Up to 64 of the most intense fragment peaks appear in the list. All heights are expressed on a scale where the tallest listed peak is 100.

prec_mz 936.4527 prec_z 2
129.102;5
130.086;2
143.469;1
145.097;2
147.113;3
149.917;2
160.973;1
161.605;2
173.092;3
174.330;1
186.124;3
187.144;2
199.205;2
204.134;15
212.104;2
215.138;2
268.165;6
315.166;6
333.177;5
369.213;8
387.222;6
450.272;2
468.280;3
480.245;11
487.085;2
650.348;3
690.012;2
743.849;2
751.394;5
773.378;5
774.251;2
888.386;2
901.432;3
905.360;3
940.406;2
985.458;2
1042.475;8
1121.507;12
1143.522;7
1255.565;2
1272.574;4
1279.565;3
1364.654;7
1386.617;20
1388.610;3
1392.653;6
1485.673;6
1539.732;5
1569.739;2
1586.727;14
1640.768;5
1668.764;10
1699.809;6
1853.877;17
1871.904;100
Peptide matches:
1) ATLTVNETGPDTGIFEGK and a sodium ion in place of a proton (+21.982 Da), position not fixed by the fragments [high]
Protein: Putative Surface associated S-layer protein (NCAV_0187, A0A2K5AP30)
Protein positions: 929-946
Measured neutral mass: 1870.891 Da
Ion assignments: y1 = 147.113 | y2 = 204.134 | y3 = 333.177 | y4 = 480.245 | y6 = 650.348 | y7 = 751.394 | y9 = 985.458 | y10 = 1042.475 | y11 = 1143.522 | y12 = 1272.574 | y13 = 1386.617 | y14 = 1485.673 | y15 = 1586.727 | y16 = 1699.809 | b2 = 173.092 | b4 = 387.222 | b11 = 1121.507 | b13 = 1279.565 | b14 = 1392.653 | b15 = 1539.732 | b16 = 1668.764 | y1-H2O = 129.102 | y1-NH3 = 130.086 | y2-H2O = 186.124 | y3-H2O = 315.166 | y12-NH3 = 1255.565 | b3-H2O = 268.165 | b4-H2O = 369.213 | b5-H2O = 468.280 | a2 = 145.097 | a16 = 1640.768 | parent = 1871.904 | internal TL-CO = 187.144 | internal TL = 215.138

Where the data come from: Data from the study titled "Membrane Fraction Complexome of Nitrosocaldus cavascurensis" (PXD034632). The sample material stems from Candidatus Nitrosocaldus cavascurensis. Conditions of this sample: material: cell membrane fraction; medium: freshwater medium with 1 mM ammonium chloride and 1 mM pyruvate; setting: bioreactor batch culture at 68 °C, pH 7.0; extract: n-dodecyl-beta-D-maltoside solubilized membrane proteins, blue-native PAGE gel bands. The enzyme used for digestion was trypsin. The measurements were made on Q Exactive HF. Peaks come from MaxQuant's processed lists, in which most multiply charged fragments are given as 1+.